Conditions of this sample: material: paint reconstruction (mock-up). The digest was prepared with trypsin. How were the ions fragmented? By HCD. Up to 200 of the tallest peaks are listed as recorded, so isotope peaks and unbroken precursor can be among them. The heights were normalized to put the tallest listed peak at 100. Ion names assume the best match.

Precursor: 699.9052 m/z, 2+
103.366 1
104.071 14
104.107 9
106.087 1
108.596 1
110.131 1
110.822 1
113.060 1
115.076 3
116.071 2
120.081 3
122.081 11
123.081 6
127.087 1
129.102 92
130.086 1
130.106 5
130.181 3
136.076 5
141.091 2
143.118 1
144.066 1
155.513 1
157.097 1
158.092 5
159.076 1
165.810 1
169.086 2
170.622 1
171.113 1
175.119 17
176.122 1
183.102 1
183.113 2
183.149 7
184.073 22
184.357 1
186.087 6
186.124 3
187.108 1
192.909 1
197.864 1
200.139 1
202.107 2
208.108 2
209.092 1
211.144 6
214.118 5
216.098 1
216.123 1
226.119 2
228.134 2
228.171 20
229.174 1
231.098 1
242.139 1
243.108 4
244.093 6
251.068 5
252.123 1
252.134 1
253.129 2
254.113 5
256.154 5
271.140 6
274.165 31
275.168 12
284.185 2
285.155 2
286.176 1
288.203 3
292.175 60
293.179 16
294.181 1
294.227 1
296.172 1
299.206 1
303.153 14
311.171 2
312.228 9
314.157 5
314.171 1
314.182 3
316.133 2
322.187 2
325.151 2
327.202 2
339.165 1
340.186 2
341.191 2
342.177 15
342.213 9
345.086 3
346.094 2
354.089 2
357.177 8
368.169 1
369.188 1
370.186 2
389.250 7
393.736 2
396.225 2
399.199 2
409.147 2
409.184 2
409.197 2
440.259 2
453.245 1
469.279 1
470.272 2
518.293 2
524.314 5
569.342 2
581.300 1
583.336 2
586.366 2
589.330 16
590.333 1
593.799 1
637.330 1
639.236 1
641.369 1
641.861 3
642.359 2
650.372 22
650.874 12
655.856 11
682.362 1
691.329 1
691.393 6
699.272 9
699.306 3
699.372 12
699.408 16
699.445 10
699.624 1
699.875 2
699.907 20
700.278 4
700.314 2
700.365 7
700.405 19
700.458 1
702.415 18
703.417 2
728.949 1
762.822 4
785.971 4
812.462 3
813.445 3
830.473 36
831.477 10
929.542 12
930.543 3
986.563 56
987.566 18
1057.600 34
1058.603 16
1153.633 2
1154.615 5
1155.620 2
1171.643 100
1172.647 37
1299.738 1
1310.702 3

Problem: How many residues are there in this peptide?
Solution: 13 amino acid residues.

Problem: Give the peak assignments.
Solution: 175.12 = y1, 288.20 = y2, 389.25 = y3, 518.29 = y4, 589.33 = y5, 702.42 = y6, 830.47 = y7, 929.54 = y8, 986.56 = y9, 1057.60 = y10, 1171.64 = y11, 1299.74 = y12, 650.37 = y12++, 228.17 = b2, 342.21 = b3, 470.27 = b5, 569.34 = b6, 158.09 = y1-NH3, 812.46 = y7-H2O, 813.45 = y7-NH3, 1153.63 = y11-H2O, 1154.62 = y11-NH3, 641.37 = y12-H2O++, 641.86 = y12-NH3++, 211.14 = b2-NH3, 396.23 = b4-NH3, 453.25 = b5-NH3, 691.39 = p-NH3++, 699.91 = p++, 129.10 = int(GV-CO), 157.10 = int(GV), 186.09 = int(NA), 200.14 = int(VQ-CO), 228.13 = int(VQ), 231.10 = int(ET), 243.11 = int(NAG), 285.16 = int(GVQ), 314.17 = int(LAE), 314.18 = int(KNA), 342.18 = int(NAGV), 130.11 = int(GV-CO) iso1, 176.12 = y1 iso1, 229.17 = b2 iso1, 590.33 = y5 iso1, 642.36 = y12-NH3++ iso1, 650.87 = y12++ iso1, 703.42 = y6 iso1, 831.48 = y7 iso1, 930.54 = y8 iso1, 987.57 = y9 iso1, 1058.60 = y10 iso1, 1155.62 = y11-NH3 iso1, 1172.65 = y11 iso1

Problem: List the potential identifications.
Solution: VKNAGVQLAETLR
Certainty: 99%

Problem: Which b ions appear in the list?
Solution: b2, b3, b5 and b6.

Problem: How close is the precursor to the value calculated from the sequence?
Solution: Against the calculated m/z of 699.9068, the error is -2.3 ppm.